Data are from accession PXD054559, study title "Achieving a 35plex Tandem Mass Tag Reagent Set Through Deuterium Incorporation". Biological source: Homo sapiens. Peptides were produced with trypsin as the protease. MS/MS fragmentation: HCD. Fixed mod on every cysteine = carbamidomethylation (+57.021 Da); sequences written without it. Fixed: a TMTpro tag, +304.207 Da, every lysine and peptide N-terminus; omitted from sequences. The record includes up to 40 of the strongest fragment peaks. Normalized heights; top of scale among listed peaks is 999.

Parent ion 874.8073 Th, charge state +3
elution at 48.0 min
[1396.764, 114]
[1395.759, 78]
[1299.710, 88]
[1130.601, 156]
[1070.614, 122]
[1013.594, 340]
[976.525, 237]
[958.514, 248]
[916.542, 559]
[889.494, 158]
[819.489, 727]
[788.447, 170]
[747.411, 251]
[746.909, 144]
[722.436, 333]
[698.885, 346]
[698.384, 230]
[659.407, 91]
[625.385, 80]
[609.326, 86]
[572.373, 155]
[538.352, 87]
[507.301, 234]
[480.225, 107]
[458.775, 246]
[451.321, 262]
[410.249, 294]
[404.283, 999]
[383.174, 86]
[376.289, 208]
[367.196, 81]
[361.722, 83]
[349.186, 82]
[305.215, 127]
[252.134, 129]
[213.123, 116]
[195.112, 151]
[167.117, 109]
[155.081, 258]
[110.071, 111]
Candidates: {"VPASETSPGPPPMGPPPPSSK": 0.99}
Modified residues: only the fixed ones
Calculated monoisotopic mass: 2621.4020 Da
Mass error: -0.7 ppm
Matched intensity: 94%
Backbone bonds with an ion: 16 of 20
Taxon: Homo sapiens
Observed mass: 2621.400 Da
Stretches of unproven order: P2-A3, P8-G9, P11-M13
Labelled peaks: {"404.283": "b1+", "819.489": "y5+", "916.542": "y6+", "698.885": "y11++ 13C", "1013.594": "y7+", "722.436": "y4+", "410.249": "y5++", "451.321": "y1+", "155.081": "internal-PG", "747.411": "y12++ 13C", "958.514": "b7-H2O+", "458.775": "y6++", "976.525": "b7+", "507.301": "y7++", "698.384": "y11++", "376.289": "a1+", "788.447": "b5+", "889.494": "b6+", "1130.601": "b9+", "572.373": "b3+", "195.112": "internal-PP", "746.909": "y12++", "252.134": "internal-PGP", "305.215": "whole tag", "1070.614": "y8+", "1396.764": "y11+ 13C", "167.117": "internal-PP-CO", "480.225": "internal-PPPMG", "659.407": "b4+", "538.352": "y2+", "383.174": "internal-PPMG", "361.722": "y4++", "349.186": "internal-PGPP", "625.385": "y3+", "1395.759": "y11+"}